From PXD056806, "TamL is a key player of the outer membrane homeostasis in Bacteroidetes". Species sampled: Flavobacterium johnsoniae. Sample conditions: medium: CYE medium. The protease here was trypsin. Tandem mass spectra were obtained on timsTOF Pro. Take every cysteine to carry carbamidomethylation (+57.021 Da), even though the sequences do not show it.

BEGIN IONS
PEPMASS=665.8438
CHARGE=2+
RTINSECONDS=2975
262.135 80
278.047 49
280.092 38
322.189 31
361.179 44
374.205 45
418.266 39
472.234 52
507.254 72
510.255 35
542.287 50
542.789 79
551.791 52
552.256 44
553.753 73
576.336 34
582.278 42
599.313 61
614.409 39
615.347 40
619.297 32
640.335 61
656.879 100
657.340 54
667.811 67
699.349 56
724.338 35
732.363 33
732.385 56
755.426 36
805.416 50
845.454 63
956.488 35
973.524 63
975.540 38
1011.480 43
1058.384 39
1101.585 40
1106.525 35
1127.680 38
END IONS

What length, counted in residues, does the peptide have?
It contains 11 residues.

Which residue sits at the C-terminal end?
Lysine, symbol K.

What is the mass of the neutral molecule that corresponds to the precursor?
Computed: 1329.673 Da. Method: (m/z − 1.00728) × 2.

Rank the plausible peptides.
TQQQIDEILDK 0.99

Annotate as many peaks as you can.
y2 262.14
y9-H2O++ 542.29
y9-NH3++ 542.79
b5-NH3 582.28
b5 599.31
p-NH3++ 657.34
y6 732.39
y7 845.45
y8-NH3 956.49
y8 973.52
y9 1101.59

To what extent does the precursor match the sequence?
Calculated m/z: 665.8461; error: -3.4 ppm.

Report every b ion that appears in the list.
b5.

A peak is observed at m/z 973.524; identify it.
For m/z 973.524, the assignment is y8: the last 8 residues (QIDEILDK), charge 1+.

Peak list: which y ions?
y2, y6, y7, y8 and y9.